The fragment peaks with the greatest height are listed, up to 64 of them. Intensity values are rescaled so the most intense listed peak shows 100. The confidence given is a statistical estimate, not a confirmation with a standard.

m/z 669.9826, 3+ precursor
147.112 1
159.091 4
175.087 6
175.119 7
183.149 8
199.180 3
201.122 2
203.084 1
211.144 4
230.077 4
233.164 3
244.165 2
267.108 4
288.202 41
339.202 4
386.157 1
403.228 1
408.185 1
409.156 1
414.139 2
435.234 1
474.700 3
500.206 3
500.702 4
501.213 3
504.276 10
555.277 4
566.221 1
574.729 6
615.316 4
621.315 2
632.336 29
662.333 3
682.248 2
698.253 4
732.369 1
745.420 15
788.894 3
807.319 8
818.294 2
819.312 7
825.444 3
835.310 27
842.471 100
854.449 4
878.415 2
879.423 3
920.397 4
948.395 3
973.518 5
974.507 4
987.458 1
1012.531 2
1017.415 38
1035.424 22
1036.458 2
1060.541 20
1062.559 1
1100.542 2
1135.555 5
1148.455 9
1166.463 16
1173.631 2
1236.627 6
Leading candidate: DNW[+15.9949]HEHISMPLQTDLR, probability 98%
Modifications: oxidation on W3
Calculated monoisotopic mass: 2006.9269 Da
Explained intensity: 83%
Cleavages seen: 13 of 15
Neutral mass: 2006.926 Da
Fragment assignments: y7 842.471, y2 288.202, b8-H2O 1017.415, y5 632.336, b6 835.310, b8 1035.424, y9 1060.541, b9 1166.463, y6 745.420, y4 504.276, b9-H2O 1148.455, a6 807.319, int PL-CO 183.149, y1 175.119, b9-H2O^2 574.729, y8 973.518, b5 698.253, a7 920.397, imm. W 159.091, int HE 267.108, int PLQTD 555.277, int PLQ 339.202, int PL 211.144, b2 230.077, y7-NH3 825.444, b7 948.395, y13^2 788.894, b7^2 474.700, y10 1173.631, int IS 201.122, b3-H2O 414.139, b6-H2O^2 409.156, y3 403.228

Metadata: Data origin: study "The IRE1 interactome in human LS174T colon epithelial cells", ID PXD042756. The sample was prepared from Homo sapiens. Affinity purification mass spectrometry in LS174T colon epithelial cells compared interaction partners of FLAG-tagged IRE1beta and IRE1alpha against empty-vector control cells. Transgene expression was induced with doxycycline, with three pulldown repeats per condition. Peptides were generated by digestion with trypsin. Instrument for these spectra: Q Exactive. Where isotope peaks gave a fragment's charge, it was converted to its singly charged m/z.